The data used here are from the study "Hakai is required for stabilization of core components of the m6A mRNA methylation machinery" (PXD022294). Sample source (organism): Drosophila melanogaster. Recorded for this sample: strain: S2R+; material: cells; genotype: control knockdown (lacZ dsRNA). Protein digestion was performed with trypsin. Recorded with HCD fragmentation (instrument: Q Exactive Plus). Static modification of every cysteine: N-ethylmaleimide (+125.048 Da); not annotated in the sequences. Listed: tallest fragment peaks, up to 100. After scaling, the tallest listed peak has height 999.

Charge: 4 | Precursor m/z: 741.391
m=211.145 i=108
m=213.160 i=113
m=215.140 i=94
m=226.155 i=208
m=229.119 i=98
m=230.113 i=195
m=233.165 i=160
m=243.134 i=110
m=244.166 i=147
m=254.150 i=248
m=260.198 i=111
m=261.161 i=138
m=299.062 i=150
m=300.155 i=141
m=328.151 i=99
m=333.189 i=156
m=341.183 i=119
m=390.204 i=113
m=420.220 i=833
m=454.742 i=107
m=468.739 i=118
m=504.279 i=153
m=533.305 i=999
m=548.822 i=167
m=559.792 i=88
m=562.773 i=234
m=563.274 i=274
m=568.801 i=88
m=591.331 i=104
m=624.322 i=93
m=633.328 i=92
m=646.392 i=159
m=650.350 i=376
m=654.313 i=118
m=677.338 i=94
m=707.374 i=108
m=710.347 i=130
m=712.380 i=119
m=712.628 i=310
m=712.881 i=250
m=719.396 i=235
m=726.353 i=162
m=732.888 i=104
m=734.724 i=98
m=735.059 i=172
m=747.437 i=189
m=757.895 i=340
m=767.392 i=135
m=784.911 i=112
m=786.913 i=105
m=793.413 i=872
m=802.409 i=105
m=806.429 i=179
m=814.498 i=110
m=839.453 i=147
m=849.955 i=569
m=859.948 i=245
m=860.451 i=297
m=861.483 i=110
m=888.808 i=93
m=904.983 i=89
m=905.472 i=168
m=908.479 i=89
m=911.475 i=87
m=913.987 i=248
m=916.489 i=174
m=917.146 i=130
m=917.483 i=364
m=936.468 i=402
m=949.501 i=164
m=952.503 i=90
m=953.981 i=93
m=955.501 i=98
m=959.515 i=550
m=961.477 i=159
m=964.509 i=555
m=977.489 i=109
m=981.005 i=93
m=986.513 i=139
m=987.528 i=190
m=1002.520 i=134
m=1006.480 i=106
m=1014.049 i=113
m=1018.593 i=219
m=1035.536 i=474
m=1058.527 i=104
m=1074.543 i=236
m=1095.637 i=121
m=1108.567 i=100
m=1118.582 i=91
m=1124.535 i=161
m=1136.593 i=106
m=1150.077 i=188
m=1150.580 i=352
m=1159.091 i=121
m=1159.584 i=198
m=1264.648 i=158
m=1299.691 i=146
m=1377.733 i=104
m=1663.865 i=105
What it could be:
1) GTLIGHNGWVTQIATNPKDPDTIISASR | very strong
Modified residues: none | Stretches of unproven order: G1-W9, P17-K18, P20-D21, A26-R28
Assigned peaks: 215.140 [internal TL]; 226.155 [internal PK]; 230.113 [internal TQ]; 244.166 [a3]; 254.150 [b3-H2O]; 333.189 [y3]; 341.183 [internal PKD]; 420.220 [y4]; 468.739 [b9++]; 533.305 [y5]; 559.792 [b11-H2O++]; 568.801 [b11++]; 646.392 [y6]; 650.350 [y12++]; 654.313 [internal PKDPDT]; 707.374 [y13++]; 747.437 [y7]; 757.895 [y14++]; 793.413 [y15++]; 849.955 [y16++]; 904.983 [y17-H2O++]; 905.472 [y17-NH3++]; 908.479 [a9]; 913.987 [y17++]; 936.468 [b9]; 955.501 [y18-H2O++]; 959.515 [y9]; 964.509 [y18++]; 1002.520 [b19++]; 1014.049 [y19++]; 1035.536 [b10]; 1074.543 [y10]; 1108.567 [b21++]; 1118.582 [b11-H2O]; 1136.593 [b11]; 1150.077 [b22-H2O++]; 1150.580 [b22-NH3++]; 1159.091 [b22++]; 1159.584 [b22++ isotope]; 1264.648 [b12]; 1299.691 [y12]; 1377.733 [b13]; 1663.865 [b16]